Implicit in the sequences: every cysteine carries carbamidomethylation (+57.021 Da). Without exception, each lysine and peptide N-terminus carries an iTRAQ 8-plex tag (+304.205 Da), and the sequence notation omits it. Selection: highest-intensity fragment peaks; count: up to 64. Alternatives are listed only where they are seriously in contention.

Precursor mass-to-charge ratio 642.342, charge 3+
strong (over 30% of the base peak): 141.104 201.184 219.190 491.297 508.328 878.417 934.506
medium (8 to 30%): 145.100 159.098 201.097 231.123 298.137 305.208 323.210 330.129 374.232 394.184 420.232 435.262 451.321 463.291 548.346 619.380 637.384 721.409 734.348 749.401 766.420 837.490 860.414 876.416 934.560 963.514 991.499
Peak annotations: 298.137 int. PAE | 330.129 int. AEE | 451.321 y(1) | 463.291 a(1) | 491.297 b(1) | 619.380 y(3)-18 | 637.384 y(3) | 749.401 b(4) | 766.420 y(4) | 860.414 b(5)-18 | 878.417 b(5) | 934.506 y(6) | 963.514 a(6) | 991.499 b(6)
What it could be:
1. WGSNELPAEEGK | 99%
PTMs: only the fixed ones
Elemental formula: C71[13C]14H133N21[15N]2O27
Calculated mass: 1924.0152 Da
Matched intensity: 37%
Bond coverage: 7 of 11
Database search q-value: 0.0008
Protein: Sarcoplasmic/endoplasmic reticulum calcium ATPase 2 (Atp2a2, P11507)
Position in protein: 36-47
Organism: Rattus norvegicus
Observed mass: 1924.004 Da
Residues the ladder does not order: G2-N4, P7-A8, E10-G11

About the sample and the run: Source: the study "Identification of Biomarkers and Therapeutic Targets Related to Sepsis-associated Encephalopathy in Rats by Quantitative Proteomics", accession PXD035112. Material from Rattus norvegicus was analysed. Sample conditions: strain: Sprague-Dawley; material: whole brain tissue; time: 24 h after surgery; mixed groups: cecal ligation and puncture sepsis and sham surgery. Protease for the digest: trypsin. The instrument used was TripleTOF 5600.